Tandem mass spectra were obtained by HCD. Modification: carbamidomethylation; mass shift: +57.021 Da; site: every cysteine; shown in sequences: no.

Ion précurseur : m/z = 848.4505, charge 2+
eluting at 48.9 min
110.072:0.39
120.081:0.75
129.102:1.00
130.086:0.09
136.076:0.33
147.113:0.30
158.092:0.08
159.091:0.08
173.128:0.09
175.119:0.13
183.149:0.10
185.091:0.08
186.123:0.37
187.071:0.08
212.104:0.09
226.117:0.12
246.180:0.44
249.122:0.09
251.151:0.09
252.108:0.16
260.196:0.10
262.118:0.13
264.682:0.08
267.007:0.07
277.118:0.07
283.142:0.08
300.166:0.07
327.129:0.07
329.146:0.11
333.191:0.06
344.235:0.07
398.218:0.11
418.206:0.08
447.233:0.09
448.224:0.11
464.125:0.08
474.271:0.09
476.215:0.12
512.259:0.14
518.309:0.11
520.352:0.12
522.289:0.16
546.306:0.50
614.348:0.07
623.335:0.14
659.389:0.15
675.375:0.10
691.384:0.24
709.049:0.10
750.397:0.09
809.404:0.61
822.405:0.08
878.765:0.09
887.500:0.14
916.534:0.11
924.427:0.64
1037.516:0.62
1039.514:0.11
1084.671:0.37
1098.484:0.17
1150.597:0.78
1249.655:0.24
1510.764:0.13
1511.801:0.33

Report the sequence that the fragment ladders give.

Precursor m/z = 848.4505, charge = 2+, neutral mass = 1694.886 Da.

Here is the y series, read from the C-terminus and starting from water plus a proton (19.018):
y1 147.113: +128.095 = K
y2 246.180: +99.067 = V
y4 522.289: +276.109 = a gap that may be E + F (this step gives no order)
y5 623.335: +101.046 = T
y? 809.404: +186.069 = a gap that may be W, or A + D, or E + G (this step gives no order)
y? 924.427: +115.023 = D
y? 1037.516: +113.089 = L/I
y? 1150.597: +113.081 = L/I
y? 1249.655: +99.058 = V
y? 1510.764: +261.109 = a gap that may be F + N (this step gives no order)
Gap from the last y ion to MH+: 185.13 = a gap that may be G + K (this step gives no order)

b series | from N-terminus | start H+ (1.007):
b2 186.123: +185.116 = a gap that may be G + K (this step gives no order)
b? 300.166: +114.043 = tentatively N, or G + G
b? 447.233: +147.067 = F
b? 546.306: +99.073 = V
b? 659.389: +113.083 = L/I
b? 887.500: +228.111 = a gap that may be D + L/I, or E + V, or M + P (this step gives no order)

These singly charged ions give only part of the sequence: [185.116][114.043]FVLLD[186.069]T[276.109]VK. Mass does not tell L from I, so L stands for either.

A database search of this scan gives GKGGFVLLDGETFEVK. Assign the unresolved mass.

- GK: calculated 185.116, observed 185.116
- GG: calculated 114.043, observed 114.043
- GE: calculated 186.064, observed 186.069
- FE: calculated 276.111, observed 276.109
Calculated mass 1694.888 Da; observed 1694.886 Da.

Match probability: 99%
Ions assigned: 147.113 is y1; 246.180 is y2; 522.289 is y4; 623.335 is y5; 809.404 is y7; 924.427 is y8; 1037.516 is y9; 1150.597 is y10; 1249.655 is y11; 1510.764 is y14; 186.123 is b2; 300.166 is b4; 447.233 is b5; 546.306 is b6; 659.389 is b7; 887.500 is b9; 129.102 is y1-H2O; 130.086 is y1-NH3; 226.117 is b3-NH3; 283.142 is b4-NH3; 518.309 is a6; 187.071 is int(GE); 249.122 is int(TF); 262.118 is int(GGF); 277.118 is int(FE); 120.081 is imm(F)